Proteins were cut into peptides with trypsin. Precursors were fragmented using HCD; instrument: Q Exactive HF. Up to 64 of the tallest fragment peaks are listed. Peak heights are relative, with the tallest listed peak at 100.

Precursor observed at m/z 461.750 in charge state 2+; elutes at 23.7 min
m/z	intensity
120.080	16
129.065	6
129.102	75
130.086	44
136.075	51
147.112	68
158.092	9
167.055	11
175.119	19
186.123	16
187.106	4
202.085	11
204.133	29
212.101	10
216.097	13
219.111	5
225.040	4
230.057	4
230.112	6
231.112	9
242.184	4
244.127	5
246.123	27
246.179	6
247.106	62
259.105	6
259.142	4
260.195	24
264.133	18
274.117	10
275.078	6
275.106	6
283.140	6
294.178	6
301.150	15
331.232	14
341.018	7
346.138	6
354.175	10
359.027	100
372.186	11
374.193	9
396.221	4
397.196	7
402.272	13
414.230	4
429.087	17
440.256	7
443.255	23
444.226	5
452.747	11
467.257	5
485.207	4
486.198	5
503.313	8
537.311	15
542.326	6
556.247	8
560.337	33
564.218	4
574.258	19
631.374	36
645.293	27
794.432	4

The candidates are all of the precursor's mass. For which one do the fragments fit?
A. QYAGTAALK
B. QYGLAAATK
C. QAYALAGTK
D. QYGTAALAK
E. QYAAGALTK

Option A, QYAGTAALK. Matches among the b and y ions: 8 for A, 3 for B, 3 for C, 5 for D and 4 for E.

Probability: 0.99
Assigned peaks: 129.102 y1-H2O, 130.086 y1-NH3, 136.075 imm(Y), 147.112 y1, 212.101 int. AGT-H2O, 230.112 int. AGT, 242.184 y2-H2O, 244.127 int. TAA, 260.195 y2, 264.133 a2, 274.117 b2-H2O, 301.150 int. AGTA, 331.232 y3, 346.138 b3-NH3, 402.272 y4, 452.747 precursor-H2O²⁺, 503.313 y5, 542.326 y6-H2O, 560.337 y6, 574.258 b6-H2O, 631.374 y7, 645.293 b7-H2O, 794.432 y8